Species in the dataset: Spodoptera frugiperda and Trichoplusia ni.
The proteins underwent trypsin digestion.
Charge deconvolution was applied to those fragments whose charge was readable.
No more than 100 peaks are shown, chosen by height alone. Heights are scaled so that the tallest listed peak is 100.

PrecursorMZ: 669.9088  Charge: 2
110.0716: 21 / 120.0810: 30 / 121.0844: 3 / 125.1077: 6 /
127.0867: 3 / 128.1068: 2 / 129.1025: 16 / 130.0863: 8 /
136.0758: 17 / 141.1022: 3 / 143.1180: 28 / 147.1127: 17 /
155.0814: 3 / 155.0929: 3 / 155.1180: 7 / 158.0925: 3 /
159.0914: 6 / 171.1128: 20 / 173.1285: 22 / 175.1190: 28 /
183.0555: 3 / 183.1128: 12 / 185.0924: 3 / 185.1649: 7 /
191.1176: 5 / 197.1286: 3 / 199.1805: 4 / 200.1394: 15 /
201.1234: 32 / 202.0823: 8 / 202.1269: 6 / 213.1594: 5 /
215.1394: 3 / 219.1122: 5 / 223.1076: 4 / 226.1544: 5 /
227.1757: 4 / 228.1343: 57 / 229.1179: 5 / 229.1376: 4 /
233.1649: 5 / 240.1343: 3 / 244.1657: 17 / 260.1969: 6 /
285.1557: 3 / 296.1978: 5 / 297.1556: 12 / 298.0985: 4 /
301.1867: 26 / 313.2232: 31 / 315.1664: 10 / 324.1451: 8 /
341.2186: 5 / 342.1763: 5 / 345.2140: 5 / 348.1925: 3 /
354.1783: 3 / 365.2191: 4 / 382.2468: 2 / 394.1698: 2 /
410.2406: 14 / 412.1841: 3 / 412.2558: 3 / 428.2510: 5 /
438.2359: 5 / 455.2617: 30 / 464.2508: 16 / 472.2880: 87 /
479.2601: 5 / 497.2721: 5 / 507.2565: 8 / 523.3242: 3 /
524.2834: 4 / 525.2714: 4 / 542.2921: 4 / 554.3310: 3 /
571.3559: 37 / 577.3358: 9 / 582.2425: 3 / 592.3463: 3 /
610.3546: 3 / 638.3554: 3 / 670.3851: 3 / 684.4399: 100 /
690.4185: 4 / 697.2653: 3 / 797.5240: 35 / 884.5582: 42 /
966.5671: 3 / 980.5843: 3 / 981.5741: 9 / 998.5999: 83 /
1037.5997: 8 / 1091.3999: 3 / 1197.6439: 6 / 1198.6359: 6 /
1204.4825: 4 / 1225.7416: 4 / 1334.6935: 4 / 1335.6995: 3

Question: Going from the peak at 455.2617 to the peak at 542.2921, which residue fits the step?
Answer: The match is serine (S): gap 87.0304, residue mass 87.0320.

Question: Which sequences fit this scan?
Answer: LGGINSILVPSLR
Confidence: very strong, 99%

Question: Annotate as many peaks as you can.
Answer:
684.4399	y6
472.2880	y4
998.5999	y9
228.1343	b3
884.5582	y8
571.3559	y5
797.5240	y7
201.1234	internal-SI
313.2232	a4
455.2617	b5
175.1190	y1
143.1180	a2
173.1285	internal-SI-28
171.1128	b2
200.1394	a3
183.1128	internal-SI-18
297.1556	internal-INS-18
315.1664	internal-INS
981.5741	y9-17
202.0823	internal-NS
185.1649	internal-LV-28
202.1269	internal-SI iso1
341.2186	b4
342.1763	internal-GGIN
213.1594	internal-LV
438.2359	b5-17
428.2510	internal-INSI
542.2921	b6
229.1376	b3 iso1
524.2834	b6-18
227.1757	internal-IL
199.1805	internal-IL-28
525.2714	b6-17
158.0925	y1-17
197.1286	internal-VP
285.1557	internal-GIN
554.3310	y5-17
185.0924	internal-PS
638.3554	b7-17
980.5843	y9-18

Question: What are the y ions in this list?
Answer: y1, y4, y5, y6, y7, y8 and y9.